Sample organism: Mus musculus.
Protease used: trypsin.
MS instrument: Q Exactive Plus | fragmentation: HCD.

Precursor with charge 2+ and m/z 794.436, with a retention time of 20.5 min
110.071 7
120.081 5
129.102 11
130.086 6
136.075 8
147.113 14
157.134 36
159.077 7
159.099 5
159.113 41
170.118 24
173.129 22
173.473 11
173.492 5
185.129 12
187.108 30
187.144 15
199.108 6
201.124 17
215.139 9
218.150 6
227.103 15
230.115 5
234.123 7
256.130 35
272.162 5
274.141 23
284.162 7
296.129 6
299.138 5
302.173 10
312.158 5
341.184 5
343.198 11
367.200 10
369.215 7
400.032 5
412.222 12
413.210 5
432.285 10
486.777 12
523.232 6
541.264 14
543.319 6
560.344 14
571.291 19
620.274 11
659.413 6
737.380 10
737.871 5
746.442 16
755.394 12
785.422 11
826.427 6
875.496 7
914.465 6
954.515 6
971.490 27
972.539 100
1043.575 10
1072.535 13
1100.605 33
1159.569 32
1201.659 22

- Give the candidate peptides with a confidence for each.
  SVSLTGAPESVQK(hib)AK
Certainty: 0.90

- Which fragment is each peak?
  * 972.539 = y8
* 159.113 = a2
* 256.130 = b3-H2O
* 1100.605 = y10
* 187.108 = b2
* 274.141 = b3
* 1201.659 = y11
* 201.124 = y2-NH3
* 746.442 = y6
* 227.103 = int. PE
* 187.144 = int. LT-CO
* 147.113 = y1
* 560.344 = y4
* 541.264 = int. PESVQ
* 486.777 = y8²⁺
* 755.394 = int. PESVQK(hib)
* 785.422 = precursor-H2O²⁺
* 129.102 = y1-H2O
* 343.198 = int. QK(hib)
* 1043.575 = y9
* 432.285 = y3
* 302.173 = int. SLT
* 215.139 = int. LT
* 284.162 = int. SLT-H2O
* 159.077 = int. TG
* 369.215 = b4-H2O
* 875.496 = y7
* 543.319 = y4-NH3
* 954.515 = y8-H2O
* 218.150 = y2
* 130.086 = y1-NH3
* 659.413 = y5
* 199.108 = int. PE-CO
* 272.162 = int. LTG
* 230.115 = int. TGA